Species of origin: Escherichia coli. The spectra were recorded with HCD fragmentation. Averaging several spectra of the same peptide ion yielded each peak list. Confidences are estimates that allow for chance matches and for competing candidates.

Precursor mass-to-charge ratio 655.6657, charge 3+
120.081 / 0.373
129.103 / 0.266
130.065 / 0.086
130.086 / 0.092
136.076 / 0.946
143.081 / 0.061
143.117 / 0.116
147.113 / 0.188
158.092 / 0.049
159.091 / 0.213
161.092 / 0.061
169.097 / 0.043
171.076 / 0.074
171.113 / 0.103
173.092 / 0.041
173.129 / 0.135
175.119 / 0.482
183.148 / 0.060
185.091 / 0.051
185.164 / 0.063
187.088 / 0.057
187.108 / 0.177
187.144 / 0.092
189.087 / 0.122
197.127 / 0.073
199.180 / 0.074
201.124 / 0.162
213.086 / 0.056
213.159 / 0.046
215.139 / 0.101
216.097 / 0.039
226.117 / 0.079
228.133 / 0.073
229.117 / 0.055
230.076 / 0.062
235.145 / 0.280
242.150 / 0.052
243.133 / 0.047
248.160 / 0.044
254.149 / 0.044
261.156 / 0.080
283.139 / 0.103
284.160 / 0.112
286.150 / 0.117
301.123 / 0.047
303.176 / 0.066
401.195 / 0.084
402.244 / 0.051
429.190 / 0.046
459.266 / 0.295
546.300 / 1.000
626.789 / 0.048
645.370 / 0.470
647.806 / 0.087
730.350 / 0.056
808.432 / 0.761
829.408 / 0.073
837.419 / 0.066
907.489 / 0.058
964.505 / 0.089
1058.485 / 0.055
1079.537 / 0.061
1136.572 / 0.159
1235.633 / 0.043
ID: STLGAGGWVGN[Deamidated]GVYVSGVQR
Conf.: near certain
Mods: deamidation on N11 | Molecular formula: C86H133N25O28 | Protein match: Flagellar hook-associated protein 1 (flgK, P33235) | Position in protein: 46-65 | Species: Escherichia coli
Annotated peaks: 175.119 is y1; 303.176 is y2; 402.244 is y3; 459.266 is y4; 546.300 is y5; 645.370 is y6; 808.432 is y7; 907.489 is y8; 964.505 is y9; 1079.537 is y10; 1136.572 is y11; 1235.633 is y12; 189.087 is b2; 730.350 is b8; 829.408 is b9; 1058.485 is b12; 158.092 is y1-NH3; 286.150 is y2-NH3; 171.076 is b2-H2O; 284.160 is b3-H2O; 161.092 is a2; 143.117 is int LG-CO; 169.097 is int VS-H2O; 171.113 is int LG; 187.108 is int VS; 187.144 is int TL-CO; 197.127 is int TL-H2O; 215.139 is int TL; 228.133 is int VQ; 230.076 is int GN[Deamidated]G; 242.150 is int LGA; 301.123 is int GGW; 136.076 is Y immonium; 159.091 is W immonium